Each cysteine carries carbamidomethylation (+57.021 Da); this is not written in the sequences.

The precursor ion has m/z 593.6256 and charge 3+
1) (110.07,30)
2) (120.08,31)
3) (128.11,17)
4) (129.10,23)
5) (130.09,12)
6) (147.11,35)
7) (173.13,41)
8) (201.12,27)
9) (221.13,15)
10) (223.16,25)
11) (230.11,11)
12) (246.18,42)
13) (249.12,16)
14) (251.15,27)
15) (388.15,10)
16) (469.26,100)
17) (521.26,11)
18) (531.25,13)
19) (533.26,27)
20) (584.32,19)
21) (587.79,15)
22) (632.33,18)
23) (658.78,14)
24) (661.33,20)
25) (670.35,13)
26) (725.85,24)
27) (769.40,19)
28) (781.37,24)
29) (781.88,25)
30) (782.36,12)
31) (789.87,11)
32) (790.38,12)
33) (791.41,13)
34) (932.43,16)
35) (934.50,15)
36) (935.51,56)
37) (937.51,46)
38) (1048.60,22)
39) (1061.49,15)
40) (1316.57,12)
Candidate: VTQEFLEYHVN[Deamidated]GDVK (prob. 95%)
Share of listed intensity explained: 49%
Ion assignments:
110.07 → Imm-H
120.08 → Imm-F
129.10 → y1-H2O
130.09 → y1-NH3
147.11 → y1
173.13 → a2
201.12 → b2
230.11 → TQ internal
246.18 → y2
531.25 → y9 2+
533.26 → y5
587.79 → y10 2+
632.33 → y6
661.33 → y11 2+
725.85 → y12 2+
781.37 → y13-NH3 2+
781.88 → y13-NH3 2+ iso1
789.87 → y13 2+
790.38 → y13 2+ iso1
1061.49 → y9

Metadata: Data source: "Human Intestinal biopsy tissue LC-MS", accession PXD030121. This one is from Homo sapiens. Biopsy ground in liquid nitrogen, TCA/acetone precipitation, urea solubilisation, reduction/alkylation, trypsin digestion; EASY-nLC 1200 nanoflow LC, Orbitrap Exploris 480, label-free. enzyme=trypsin. Mass spectrometer Orbitrap Exploris 480, fragmentation HCD.